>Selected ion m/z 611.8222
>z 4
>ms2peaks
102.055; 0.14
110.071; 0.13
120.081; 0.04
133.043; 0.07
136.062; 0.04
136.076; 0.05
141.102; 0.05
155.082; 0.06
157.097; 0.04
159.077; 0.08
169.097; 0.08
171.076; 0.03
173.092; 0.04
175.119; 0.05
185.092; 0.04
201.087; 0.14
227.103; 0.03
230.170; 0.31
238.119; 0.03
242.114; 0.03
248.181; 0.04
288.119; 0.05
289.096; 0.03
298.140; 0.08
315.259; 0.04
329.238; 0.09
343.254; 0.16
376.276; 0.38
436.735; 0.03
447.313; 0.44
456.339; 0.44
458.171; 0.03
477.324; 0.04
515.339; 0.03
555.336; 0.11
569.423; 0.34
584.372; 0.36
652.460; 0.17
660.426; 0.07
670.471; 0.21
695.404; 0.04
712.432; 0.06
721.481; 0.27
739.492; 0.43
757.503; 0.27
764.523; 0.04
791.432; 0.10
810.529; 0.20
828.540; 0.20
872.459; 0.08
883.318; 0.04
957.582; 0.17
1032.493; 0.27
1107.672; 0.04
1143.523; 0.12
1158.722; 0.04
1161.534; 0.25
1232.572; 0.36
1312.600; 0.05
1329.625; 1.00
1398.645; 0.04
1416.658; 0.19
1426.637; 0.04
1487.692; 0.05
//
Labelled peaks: 102.055: imm(E); 110.071: imm(H); 133.043: imm(C(cam)); 141.102: int PA-CO; 157.097: int SP-CO; 159.077: int SA; 169.097: int PA; 173.092: int AE-CO; 185.092: int SP; 201.087: int AE; 230.170: tag ion; 288.119: int SAE; 289.096: int C(cam)Q; 298.140: int PAE; 315.259: a1; 343.254: b1; 376.276: y1; 436.735: y5++; 447.313: y2; 456.339: b2; 458.171: int PAEC(cam); 569.423: b3; 584.372: y3; 652.460: b4-H2O; 670.471: b4; 695.404: y4-NH3; 712.432: y4; 739.492: b5-H2O; 757.503: b5; 810.529: b6-H2O; 828.540: b6; 872.459: y5; 957.582: b7; 1032.493: y6; 1143.523: y7-H2O; 1161.534: y7; 1232.572: y8; 1312.600: y9-NH3; 1329.625: y9; 1398.645: y10-H2O; 1416.658: y10; 1487.692: y11
Rank 1: (tmt)-LIITSAEASPAEC(cam)C(cam)QHAK(tmt) (99%)
Mods: a TMT 6/10/11-plex tag on the N-terminus, carbamidomethylation on C13, carbamidomethylation on C14 and a TMT 6/10/11-plex tag on K18
Monoisotopic mass: 2443.2605 Da
Precursor error: -0.3 ppm
Intensity explained: 86%
Source protein: GTPase-activating protein and VPS9 domain-containing protein 1 (GAPVD1, Q14C86)
Protein positions: 58-75
Protein's organism: Homo sapiens
Observed mass: 2443.260 Da
Order not fixed by the main ion series: none

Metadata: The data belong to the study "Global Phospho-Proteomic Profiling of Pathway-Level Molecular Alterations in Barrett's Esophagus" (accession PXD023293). The sample derives from Homo sapiens. Recorded for this sample: material: esophageal biopsy; multiplexed: Barrett's esophagus, paired adjacent normal and non-Barrett's control biopsies. Proteins were proteolysed with trypsin. The mass spectrometer used for acquisition was Q Exactive HF-X. Fragment m/z values are singly charged equivalents where a charge could be assigned, and as recorded otherwise.